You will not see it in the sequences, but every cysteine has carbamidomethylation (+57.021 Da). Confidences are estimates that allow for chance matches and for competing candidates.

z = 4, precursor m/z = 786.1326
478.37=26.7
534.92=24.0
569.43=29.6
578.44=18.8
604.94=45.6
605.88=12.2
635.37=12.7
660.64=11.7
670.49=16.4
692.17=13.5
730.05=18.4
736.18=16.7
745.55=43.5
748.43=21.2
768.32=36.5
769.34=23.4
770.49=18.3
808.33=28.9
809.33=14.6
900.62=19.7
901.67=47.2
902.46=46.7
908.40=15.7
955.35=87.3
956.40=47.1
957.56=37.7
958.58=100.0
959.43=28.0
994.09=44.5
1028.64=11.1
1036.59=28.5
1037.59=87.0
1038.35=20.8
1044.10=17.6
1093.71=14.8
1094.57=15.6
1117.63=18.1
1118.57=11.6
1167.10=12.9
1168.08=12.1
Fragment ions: 478.37 = b8++, 534.92 = b9++, 578.44 = b10++, 635.37 = y5+, 670.49 = b12++, 692.17 = y17+++, 745.55 = b19+++, 748.43 = y6+, 808.33 = b7+, 809.33 = b7+ 13C, 901.67 = y14++, 908.40 = y7+, 955.35 = b8+ or b24+++, 958.58 = y15++, 994.09 = y16++, 1037.59 = y17++, 1044.10 = b18++, 1117.63 = b19++
Best candidate: HNQVESIFLSAIDM(ox)YGHQFCIENLQK(+4)
Assignment confidence: probable
PTMs: oxidation on M14 and a SILAC label on K26; Elemental formula: C138H205[2H]4N37O43S2; Theoretical neutral mass: 3140.4997 Da; Explained intensity: 55%; Cleavages seen: 10 of 25; Protein: Acetyl-CoA carboxylase 1 (ACACA, Q13085); Residues: 1097-1122; Precursor neutral mass: 3140.501 Da; Stretches of unproven order: H1-I7, D13-Q18, E22-K26

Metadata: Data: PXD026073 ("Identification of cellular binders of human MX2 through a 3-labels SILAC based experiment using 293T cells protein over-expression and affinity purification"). Organism of origin: Homo sapiens. Conditions of this sample: strain: 293T; material: cell lysate; extract: streptavidin affinity purification. The digesting enzyme was trypsin. Measured on LTQ Orbitrap Velos. Expect fragment mass errors of up to 0.5 m/z.